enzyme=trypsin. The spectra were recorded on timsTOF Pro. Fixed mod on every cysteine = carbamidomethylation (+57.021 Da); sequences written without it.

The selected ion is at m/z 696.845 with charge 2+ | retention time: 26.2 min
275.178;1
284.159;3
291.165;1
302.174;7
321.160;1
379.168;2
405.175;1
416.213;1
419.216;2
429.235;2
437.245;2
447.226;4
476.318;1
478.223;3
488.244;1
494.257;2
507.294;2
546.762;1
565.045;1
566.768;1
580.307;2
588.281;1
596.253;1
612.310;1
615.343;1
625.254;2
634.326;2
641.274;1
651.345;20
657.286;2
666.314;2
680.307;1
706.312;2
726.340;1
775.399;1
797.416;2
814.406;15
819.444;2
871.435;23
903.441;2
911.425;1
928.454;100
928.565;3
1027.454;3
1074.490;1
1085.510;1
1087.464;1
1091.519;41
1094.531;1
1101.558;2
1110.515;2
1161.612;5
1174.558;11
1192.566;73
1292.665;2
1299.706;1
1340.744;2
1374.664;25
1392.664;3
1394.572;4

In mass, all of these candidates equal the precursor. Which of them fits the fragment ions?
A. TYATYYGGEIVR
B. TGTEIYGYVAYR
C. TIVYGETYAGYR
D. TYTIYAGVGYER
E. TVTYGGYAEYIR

E = TVTYGGYAEYIR.

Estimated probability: 99%
Labelled peaks:
y8	928.454
y10	1192.566
y9	1091.519
y7	871.435
y5	651.345
y6	814.406
y10-H2O	1174.558
b3	302.174
b4-H2O	447.226
b3-H2O	284.159
y4	580.307
y5-NH3	634.326
y8-NH3	911.425
y10-NH3^2	588.281
b10-H2O	1087.464
y9-NH3	1074.490